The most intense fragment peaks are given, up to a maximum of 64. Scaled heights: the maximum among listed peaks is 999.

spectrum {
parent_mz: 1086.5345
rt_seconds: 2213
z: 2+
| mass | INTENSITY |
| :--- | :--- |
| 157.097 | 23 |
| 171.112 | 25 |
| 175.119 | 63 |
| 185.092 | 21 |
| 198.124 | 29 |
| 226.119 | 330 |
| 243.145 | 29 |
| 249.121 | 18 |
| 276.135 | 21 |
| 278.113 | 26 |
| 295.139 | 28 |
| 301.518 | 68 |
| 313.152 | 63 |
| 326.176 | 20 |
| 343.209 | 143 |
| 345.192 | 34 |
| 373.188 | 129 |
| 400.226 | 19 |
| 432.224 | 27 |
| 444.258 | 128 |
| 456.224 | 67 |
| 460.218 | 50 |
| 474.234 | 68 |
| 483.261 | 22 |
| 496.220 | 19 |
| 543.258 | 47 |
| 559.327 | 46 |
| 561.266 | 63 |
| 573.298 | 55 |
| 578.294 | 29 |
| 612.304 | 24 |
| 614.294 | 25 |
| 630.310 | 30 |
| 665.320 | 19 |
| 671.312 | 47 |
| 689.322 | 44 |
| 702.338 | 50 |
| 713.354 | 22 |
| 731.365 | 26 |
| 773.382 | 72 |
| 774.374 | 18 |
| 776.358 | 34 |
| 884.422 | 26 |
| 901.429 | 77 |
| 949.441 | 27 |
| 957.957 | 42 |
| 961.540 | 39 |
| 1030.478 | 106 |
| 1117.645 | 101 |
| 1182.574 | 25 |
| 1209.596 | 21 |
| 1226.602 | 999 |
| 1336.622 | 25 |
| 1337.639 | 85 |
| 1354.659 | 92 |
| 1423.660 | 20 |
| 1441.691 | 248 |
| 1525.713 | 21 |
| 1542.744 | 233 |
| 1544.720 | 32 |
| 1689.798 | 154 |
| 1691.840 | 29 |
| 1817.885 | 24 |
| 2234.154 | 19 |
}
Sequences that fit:
1. AVSPQFTSQPVEQAEETPAR, probability 0.99
Modifications: none
Chemical formula: C93H146N26O34
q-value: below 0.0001
Observed mass: 2171.054 Da
Order not shown by the fragments: A1-V2, P10-V11, P18-A19
What each peak is: y1 175.119; y3 343.209; y4 444.258; y5 573.298; y6 702.338; y7 773.382; y8 901.429; y9 1030.478; y11 1226.602; y12 1354.659; y13 1441.691; y14 1542.744; y15 1689.798; y16 1817.885; y17(2+) 957.957; b2 171.112; b5 483.261; b7 731.365; y8-NH3 884.422; y11-NH3 1209.596; y12-NH3 1337.639; y13-H2O 1423.660; y14-NH3 1525.713; y17-NH3(2+) 949.441; b6-H2O 612.304; b7-H2O 713.354; int. SP-CO 157.097; int. SP 185.092; int. PQ-CO 198.124; int. PQ 226.119; int. FT 249.121; int. QF 276.135; int. SPQ-H2O 295.139; int. SPQ 313.152; int. PQF 373.188; int. SPQF 460.218; int. PQFT 474.234; int. PQFTS 561.266; int. PQFTSQ 689.322

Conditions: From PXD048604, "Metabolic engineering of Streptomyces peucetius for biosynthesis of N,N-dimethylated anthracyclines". The sample is from Streptomyces peucetius subsp. caesius. The digesting enzyme was trypsin. Instrument: Q Exactive HF, HCD.